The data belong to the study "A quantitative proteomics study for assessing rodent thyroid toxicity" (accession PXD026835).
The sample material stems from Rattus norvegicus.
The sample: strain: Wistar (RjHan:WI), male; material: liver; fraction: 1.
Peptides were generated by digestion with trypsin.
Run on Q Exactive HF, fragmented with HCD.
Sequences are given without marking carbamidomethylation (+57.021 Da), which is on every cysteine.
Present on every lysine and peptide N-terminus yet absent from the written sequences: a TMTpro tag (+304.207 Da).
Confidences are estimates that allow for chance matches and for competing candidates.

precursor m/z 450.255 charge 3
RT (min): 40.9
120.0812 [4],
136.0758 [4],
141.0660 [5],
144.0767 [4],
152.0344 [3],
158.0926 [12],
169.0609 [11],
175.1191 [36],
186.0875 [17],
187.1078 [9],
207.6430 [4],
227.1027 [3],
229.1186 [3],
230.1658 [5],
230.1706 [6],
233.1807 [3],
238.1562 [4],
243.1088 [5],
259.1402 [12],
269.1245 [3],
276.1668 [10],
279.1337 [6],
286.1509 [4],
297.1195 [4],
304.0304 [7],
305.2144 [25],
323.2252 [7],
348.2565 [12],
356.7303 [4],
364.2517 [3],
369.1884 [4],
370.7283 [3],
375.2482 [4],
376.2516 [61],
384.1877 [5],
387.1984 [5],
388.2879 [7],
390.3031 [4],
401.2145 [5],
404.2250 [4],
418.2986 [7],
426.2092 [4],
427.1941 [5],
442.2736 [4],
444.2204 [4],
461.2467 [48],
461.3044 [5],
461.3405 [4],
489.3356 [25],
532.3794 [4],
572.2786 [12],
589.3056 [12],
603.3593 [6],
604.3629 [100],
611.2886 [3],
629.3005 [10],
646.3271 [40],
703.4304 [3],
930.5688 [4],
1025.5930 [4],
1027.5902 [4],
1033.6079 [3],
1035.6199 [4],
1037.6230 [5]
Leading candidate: AIDVGQGQTR
Est. probability: 99%
Modifications: only the fixed ones
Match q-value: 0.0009
Species: Rattus norvegicus
Residues the ladder does not order: none
Peak assignments:
* 158.0926 = y1-17
* 175.1191 = y1
* 186.0875 = int GQ
* 229.1186 = int ID
* 243.1088 = int GQG
* 259.1402 = y2-17
* 276.1668 = y2
* 286.1509 = y5-18^2+
* 305.2144 = whole tag
* 348.2565 = a1
* 376.2516 = b1
* 387.1984 = y3-17
* 404.2250 = y3
* 444.2204 = y4-17
* 461.2467 = y4
* 461.3405 = a2
* 489.3356 = b2
* 572.2786 = y5-17
* 589.3056 = y5
* 604.3629 = b3
* 629.3005 = y6-17
* 646.3271 = y6
* 703.4304 = b4